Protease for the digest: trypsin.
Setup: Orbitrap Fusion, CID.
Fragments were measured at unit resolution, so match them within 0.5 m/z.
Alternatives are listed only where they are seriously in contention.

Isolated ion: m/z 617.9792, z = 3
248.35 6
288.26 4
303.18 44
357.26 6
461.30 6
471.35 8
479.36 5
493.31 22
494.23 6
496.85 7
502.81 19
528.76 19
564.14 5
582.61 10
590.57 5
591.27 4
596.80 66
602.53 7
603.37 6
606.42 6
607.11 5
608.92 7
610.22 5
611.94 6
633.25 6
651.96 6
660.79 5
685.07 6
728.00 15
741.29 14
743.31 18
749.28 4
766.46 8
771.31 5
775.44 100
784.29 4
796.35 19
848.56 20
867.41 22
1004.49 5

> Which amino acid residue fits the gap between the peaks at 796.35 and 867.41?
The spacing of 71.06 matches alanine (A), whose residue mass is 71.04.

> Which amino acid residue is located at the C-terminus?
Arginine [R].

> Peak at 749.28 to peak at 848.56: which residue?
The peaks are 99.28 apart, matching valine (V) with residue mass 99.07.

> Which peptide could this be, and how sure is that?
- (tmt)-GLM(ox)TTVHAYTNDQR [99%]

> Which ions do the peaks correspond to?
303.18 y2; 633.25 y5; 796.35 y6; 867.41 y7; 1004.49 y8; 502.81 y8^2+; 749.28 b5; 848.56 b6; 493.31 b7^2+; 528.76 b8^2+; 660.79 b10^2+; 775.44 b12^2+; 651.96 b10-H2O^2+; 766.46 b12-H2O^2+